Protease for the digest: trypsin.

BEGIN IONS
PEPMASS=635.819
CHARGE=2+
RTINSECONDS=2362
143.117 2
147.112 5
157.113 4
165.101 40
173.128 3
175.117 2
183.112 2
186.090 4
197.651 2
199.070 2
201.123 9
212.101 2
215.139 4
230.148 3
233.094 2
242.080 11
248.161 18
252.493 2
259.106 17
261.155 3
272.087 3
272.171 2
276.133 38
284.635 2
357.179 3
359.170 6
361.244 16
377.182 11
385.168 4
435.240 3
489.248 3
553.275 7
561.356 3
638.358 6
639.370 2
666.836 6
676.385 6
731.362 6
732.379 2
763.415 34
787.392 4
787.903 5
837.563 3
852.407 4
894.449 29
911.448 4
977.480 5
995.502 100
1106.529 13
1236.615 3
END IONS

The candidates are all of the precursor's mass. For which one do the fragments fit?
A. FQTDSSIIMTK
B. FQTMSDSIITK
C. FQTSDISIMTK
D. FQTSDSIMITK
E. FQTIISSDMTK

Choice B, FQTMSDSIITK. The matched b and y ions number 6 for A, 10 for B, 6 for C, 7 for D and 6 for E.

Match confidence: 99%
Fragment matches:
147.112: y1
248.161: y2
361.244: y3
561.356: y5
676.385: y6
763.415: y7
894.449: y8
995.502: y9
276.133: b2
377.182: b3
230.148: y2-H2O
977.480: y9-H2O
489.248: y9-H2O^2
553.275: y10-H2O^2
259.106: b2-NH3
359.170: b3-H2O
173.128: int SI-CO
183.112: int SI-H2O
201.123: int SI
215.139: int IT
233.094: int TM